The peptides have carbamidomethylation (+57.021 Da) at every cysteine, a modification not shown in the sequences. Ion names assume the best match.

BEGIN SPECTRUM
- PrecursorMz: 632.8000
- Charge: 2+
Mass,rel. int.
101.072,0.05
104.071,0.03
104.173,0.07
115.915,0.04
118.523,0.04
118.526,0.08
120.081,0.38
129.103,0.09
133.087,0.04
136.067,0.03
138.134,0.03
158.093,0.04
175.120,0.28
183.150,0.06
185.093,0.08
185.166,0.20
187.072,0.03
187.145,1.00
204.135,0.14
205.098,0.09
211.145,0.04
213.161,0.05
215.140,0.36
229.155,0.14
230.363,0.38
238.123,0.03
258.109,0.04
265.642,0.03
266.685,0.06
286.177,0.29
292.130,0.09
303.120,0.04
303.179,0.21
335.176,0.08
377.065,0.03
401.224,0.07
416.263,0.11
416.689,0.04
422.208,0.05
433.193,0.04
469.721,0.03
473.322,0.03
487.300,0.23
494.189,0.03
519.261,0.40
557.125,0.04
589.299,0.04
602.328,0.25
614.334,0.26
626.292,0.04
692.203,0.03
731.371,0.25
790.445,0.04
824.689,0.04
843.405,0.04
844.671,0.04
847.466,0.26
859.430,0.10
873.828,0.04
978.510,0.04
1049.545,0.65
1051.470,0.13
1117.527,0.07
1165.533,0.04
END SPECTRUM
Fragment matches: {"120.081": "imm F", "175.120": "y1", "731.371": "y6", "602.328": "y5", "487.300": "y4", "303.179": "y2", "416.263": "y3", "859.430": "y7", "205.098": "b2", "292.130": "b3", "1117.527": "y10", "101.072": "imm Q", "158.093": "y1-NH3"}
Interpretation: FGSNQEDALQR (confidence 99%)
Chemical formula: C52H81N17O20; Intensity explained: 27%; Backbone bonds with an ion: 10 of 10; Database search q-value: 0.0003; Species: Mus musculus; Precursor neutral mass: 1263.585 Da; Residues whose order the peaks leave open: none

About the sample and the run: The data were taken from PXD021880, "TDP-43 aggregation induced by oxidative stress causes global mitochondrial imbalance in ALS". Organism of origin: Mus musculus. The proteins underwent trypsin digestion. The spectra were recorded on Q Exactive HF. Peaks come from MaxQuant's processed lists, in which most multiply charged fragments are given as 1+.